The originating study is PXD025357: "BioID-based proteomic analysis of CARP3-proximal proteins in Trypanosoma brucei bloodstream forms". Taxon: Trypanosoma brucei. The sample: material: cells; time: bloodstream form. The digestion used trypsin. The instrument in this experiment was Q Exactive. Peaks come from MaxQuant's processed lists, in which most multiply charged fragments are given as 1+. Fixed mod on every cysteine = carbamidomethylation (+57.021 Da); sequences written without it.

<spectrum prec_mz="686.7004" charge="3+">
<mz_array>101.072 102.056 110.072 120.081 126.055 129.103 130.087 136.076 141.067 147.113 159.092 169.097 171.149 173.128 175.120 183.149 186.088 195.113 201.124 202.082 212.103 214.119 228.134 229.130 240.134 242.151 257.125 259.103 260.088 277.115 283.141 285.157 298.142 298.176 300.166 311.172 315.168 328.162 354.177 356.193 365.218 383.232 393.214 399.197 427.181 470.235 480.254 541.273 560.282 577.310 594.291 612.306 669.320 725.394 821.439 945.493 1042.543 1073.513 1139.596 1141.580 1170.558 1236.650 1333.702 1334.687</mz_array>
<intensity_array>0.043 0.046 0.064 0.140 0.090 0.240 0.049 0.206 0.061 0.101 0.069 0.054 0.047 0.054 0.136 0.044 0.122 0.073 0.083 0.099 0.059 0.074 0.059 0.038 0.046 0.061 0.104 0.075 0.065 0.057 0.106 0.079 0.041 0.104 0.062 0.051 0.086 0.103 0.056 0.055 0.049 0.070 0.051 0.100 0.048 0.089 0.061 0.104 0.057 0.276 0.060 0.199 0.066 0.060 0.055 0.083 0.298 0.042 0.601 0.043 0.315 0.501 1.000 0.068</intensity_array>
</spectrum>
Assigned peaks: y1 = 147.11, y8 = 945.49, y9 = 1042.54, y10 = 1139.60, y11 = 1236.65, y12 = 1333.70, b3 = 186.09, b4 = 257.13, b5 = 328.16, b6 = 399.20, b7 = 470.24, b8 = 541.27, b9 = 612.31, b10 = 725.39, y1-H2O = 129.10, y1-NH3 = 130.09, a4 = 229.13, a5 = 300.17, IS-CO internal = 173.13, PP internal = 195.11, IS internal = 201.12, AAA internal = 214.12, AAAA internal = 285.16, PIS internal = 298.18, E immonium = 102.06
Peptide call: GGAAAAAAALPPPPPISEEKDK
Confidence in the match: near certain, 99%
Mods: none | Formula: C91H148N24O30 | Share of listed intensity explained: 58% | Bond coverage: 13 of 21 | Species: Trypanosoma brucei | Observed mass: 2057.079 Da | Specificity: one end was not made by the enzyme | Order taken from the database: G1-A3, P15-D21